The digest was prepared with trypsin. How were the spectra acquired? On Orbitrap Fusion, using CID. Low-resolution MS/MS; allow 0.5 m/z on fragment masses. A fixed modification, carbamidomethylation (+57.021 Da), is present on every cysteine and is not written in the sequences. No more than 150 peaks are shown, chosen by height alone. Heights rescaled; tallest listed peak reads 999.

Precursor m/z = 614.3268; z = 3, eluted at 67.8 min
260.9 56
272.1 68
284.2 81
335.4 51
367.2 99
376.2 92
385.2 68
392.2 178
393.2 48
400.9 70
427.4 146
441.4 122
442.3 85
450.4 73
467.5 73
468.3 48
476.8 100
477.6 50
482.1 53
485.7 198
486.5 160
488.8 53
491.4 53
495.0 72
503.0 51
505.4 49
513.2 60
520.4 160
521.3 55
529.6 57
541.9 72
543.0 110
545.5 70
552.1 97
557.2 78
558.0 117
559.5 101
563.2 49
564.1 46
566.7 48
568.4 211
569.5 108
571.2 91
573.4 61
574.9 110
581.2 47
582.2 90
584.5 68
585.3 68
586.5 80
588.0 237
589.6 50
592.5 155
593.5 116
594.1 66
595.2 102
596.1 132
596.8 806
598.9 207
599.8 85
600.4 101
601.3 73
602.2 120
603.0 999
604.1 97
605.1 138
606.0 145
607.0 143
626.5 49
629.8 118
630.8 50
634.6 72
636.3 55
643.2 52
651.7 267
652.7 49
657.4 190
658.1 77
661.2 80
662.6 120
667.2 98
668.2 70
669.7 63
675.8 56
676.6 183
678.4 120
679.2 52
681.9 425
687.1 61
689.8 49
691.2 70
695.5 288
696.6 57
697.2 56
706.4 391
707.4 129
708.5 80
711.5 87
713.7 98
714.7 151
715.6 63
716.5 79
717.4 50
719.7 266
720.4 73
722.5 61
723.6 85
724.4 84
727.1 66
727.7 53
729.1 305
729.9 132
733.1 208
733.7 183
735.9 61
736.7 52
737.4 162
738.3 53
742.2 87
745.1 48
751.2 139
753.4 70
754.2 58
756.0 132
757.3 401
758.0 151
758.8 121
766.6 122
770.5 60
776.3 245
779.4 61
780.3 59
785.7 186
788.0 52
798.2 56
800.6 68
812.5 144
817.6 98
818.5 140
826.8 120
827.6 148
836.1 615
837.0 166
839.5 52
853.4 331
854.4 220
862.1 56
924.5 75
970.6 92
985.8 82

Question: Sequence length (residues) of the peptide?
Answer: 18 amino acid residues.

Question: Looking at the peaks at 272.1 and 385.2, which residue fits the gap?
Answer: The residue matching the gap of 113.1 is leucine or isoleucine (L/I), residue mass 113.1.

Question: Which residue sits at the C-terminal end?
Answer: K, that is, lysine.

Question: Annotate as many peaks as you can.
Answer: b3 (272.1); b4-H2O (367.2); b4 (385.2); y4 (392.2); y4 isotope (393.2); y5 (520.4); y5 isotope (521.3); b12 2+ (568.4); b6 (573.4); y13 2+ (678.4); y6 (706.4); y6 isotope (707.4); y14 2+ (729.1); y15 2+ (785.7); y16 2+ (836.1); y7 (853.4); y7 isotope (854.4); y8 (924.5)

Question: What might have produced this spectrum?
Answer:
1) GITITSAATTAFWQGSTK (prob. 0.99)

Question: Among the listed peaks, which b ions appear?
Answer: b3, b4, b6 and b12.